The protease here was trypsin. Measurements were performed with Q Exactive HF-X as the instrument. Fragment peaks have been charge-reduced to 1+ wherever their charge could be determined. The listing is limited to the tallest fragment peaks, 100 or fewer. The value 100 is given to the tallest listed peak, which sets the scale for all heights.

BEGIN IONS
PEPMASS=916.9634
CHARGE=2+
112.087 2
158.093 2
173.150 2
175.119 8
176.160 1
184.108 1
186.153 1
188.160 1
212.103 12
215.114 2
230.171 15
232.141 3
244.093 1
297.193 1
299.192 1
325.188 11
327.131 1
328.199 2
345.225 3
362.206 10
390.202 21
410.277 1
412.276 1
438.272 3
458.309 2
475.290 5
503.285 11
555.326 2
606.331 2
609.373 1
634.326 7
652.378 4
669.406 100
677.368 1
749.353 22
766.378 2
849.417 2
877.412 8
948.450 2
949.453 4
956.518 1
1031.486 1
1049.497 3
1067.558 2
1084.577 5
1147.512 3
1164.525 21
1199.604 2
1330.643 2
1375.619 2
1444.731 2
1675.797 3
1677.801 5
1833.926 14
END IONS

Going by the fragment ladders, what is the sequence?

Since the precursor at m/z 916.9634 has charge 2+, its neutral mass is 1831.912 Da.

y ions in order from the C-terminus, measured from water plus a proton (19.018):
y1 175.119: +156.101 = R
y2 232.141: +57.022 = G
y3 345.225: +113.084 = L/I
y4 458.309: +113.084 = L/I
y6 669.406: +211.097 = a gap that fits N + P (order open)
y? 956.518: +287.112 = a gap that fits T + W (order open)
y? 1084.577: +128.059 = Q
y? 1199.604: +115.027 = D
y? 1330.643: +131.039 = M
Subtracting the last y ion from MH+: 502.28 = a gap that fits C(+57.02) + L/I, or S + W, after taking off the terminal +229.16 (order open)

b fragments, read from the N-terminus, starting with one proton (1.007):
b1 390.202: +389.195 = C(+57.02) with the terminal +229.16
b2 503.285: +113.083 = L/I
b3 634.326: +131.041 = M
b4 749.353: +115.027 = D
b5 877.412: +128.059 = Q
b6 948.450: +71.038 = A
b7 1049.497: +101.047 = T
b8 1164.525: +115.028 = D
b10 1375.619: +211.094 = a gap that fits N + P (order open)

What the steps support is (tmt)-C(cam)LMDQATD[gap 211.094]LLGR; they leave the rest open. Mass does not tell L from I, so L stands for either.

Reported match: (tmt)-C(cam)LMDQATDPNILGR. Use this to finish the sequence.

PN weighs 211.096, for the gap of 211.094.
The peptide's calculated mass is 1831.912 Da.

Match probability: 0.99
Peaks accounted for: 175.119 -> y1, 232.141 -> y2, 345.225 -> y3, 458.309 -> y4, 669.406 -> y6, 956.518 -> y9, 1084.577 -> y10, 1199.604 -> y11, 1330.643 -> y12, 390.202 -> b1, 503.285 -> b2, 634.326 -> b3, 749.353 -> b4, 877.412 -> b5, 948.450 -> b6, 1049.497 -> b7, 1164.525 -> b8, 1375.619 -> b10, 158.093 -> y1-NH3, 215.114 -> y2-NH3, 328.199 -> y3-NH3, 555.326 -> y5-NH3, 652.378 -> y6-NH3, 1067.558 -> y10-NH3, 1031.486 -> b7-H2O, 362.206 -> a1, 475.290 -> a2, 606.331 -> a3, 849.417 -> a5, 184.108 -> int PN-CO, 212.103 -> int PN, 244.093 -> int DQ, 325.188 -> int PNI, 327.131 -> int DPN, 438.272 -> int PNIL, 112.087 -> Imm-R-NH3, 230.171 -> whole tag